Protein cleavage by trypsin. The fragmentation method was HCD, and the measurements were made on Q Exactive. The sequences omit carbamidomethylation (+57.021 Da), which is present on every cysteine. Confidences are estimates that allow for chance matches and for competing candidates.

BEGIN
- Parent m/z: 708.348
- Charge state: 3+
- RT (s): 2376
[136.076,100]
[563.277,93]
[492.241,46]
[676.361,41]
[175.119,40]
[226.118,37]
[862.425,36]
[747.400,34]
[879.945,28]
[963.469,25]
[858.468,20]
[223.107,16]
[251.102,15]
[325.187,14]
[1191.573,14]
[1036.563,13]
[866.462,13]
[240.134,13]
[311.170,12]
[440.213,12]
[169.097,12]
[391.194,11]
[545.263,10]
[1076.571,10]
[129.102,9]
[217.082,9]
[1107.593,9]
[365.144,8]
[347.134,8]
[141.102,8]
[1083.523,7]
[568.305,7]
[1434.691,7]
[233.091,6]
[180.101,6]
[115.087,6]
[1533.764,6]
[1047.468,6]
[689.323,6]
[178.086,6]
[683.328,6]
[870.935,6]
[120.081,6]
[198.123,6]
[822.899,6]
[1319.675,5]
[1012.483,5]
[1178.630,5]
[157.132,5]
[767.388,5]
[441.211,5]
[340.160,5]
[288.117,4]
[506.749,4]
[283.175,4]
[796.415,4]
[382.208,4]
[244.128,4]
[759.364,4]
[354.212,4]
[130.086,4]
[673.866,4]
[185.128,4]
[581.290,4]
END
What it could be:
1) YSNPQVDKDLTDALATTDR, 99%
Explained intensity: 77%; Cleavages seen: 15 of 18; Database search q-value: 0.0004; Precursor neutral mass: 2122.022 Da; Cleavage: one end was not made by the enzyme
Marked peaks: immonium Y at 136.076 | int AL-CO at 157.132 | y1 at 175.119 | int AL at 185.128 | int PQ-CO at 198.123 | int TD at 217.082 | a2 at 223.107 | int PQ at 226.118 | b2-H2O at 233.091 | int DK at 244.128 | b2 at 251.102 | int TDA at 288.117 | int PQV at 325.187 | int NPQ at 340.160 | b3-H2O at 347.134 | b3 at 365.144 | y3 at 391.194 | int PQVD at 440.213 | y4 at 492.241 | y5-H2O at 545.263 | y5 at 563.277 | int PQVDK at 568.305 | y6 at 676.361 | b6 at 689.323 | y7 at 747.400 | y14++ at 767.388 | y15-NH3++ at 822.899 | y8 at 862.425 | y16-H2O++ at 870.935 | y16++ at 879.945 | y9 at 963.469 | b9 at 1047.468 | y11 at 1191.573 | y12 at 1319.675 | y13 at 1434.691 | y14 at 1533.764